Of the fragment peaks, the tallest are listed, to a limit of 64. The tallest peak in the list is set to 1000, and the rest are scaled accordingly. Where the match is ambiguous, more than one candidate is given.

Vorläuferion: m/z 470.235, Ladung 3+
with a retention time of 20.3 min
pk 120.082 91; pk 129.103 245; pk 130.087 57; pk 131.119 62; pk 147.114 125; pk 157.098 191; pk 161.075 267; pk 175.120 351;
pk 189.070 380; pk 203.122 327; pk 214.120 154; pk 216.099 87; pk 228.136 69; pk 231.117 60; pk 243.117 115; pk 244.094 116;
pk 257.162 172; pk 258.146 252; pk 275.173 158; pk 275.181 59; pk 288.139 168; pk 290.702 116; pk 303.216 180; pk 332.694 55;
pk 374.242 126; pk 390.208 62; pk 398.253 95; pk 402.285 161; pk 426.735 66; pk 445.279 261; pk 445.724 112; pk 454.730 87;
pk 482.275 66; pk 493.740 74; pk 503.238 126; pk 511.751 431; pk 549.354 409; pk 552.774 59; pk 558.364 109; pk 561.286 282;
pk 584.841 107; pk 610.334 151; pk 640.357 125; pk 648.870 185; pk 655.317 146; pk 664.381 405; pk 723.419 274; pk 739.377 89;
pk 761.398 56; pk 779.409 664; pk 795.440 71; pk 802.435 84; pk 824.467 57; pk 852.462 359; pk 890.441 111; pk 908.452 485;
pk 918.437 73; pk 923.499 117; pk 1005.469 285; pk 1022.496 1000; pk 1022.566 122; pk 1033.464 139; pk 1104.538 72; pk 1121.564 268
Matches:
1) VGMVNEDDFVKR - 99%
Modified residues: none
Chemical formula: C60H97N17O20S
Bonds covered: 11 of 11
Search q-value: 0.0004
Protein match: Glutamate synthase (NADPH) large chain (KsCSTR_24380, Q1Q3W5)
Residues: 276-287
Taxon: Kuenenia stuttgartiensis
Order not shown by the fragments: none
Ion assignments:
ion	m/z
F immonium	120.082
a2	129.103
b2	157.098
internal GM-CO	161.075
y1	175.120
internal GM	189.070
internal MV-CO	203.122
internal VN	214.120
internal NE-CO	216.099
internal MV	231.117
internal NE	244.094
y4^2+	275.181
b3	288.139
y2	303.216
y5^2+	332.694
y6^2+	390.208
y3	402.285
y7-H2O^2+	445.724
y7^2+	454.730
y8-NH3^2+	503.238
y8^2+	511.751
y4	549.354
y9-NH3^2+	552.774
y9^2+	561.286
y11^2+	655.317
y5	664.381
y6-H2O	761.398
y6	779.409
y7-H2O	890.441
y7	908.452
y8-NH3	1005.469
y8	1022.496
y9-NH3	1104.538
y9	1121.564
Likely interfering peptide: LQRPIDELAVQK, 3+, precursor 470.61. Ions: y1 147.114, y2 275.173, y3 374.242, b3 398.253, y4 445.279, y5 558.364, b6 723.419, y7 802.435, b7 852.462

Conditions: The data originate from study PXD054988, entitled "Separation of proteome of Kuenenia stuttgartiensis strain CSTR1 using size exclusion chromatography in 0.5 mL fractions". The sample originates from Candidatus Kuenenia stuttgartensis. Conditions of this sample: run type: fraction series; strain: CSTR1; material: cell extract; extract: size exclusion fraction F4 (0.5 mL); fraction: F4. enzyme=trypsin. Peptides were fragmented with HCD and the spectra were recorded on Orbitrap Fusion.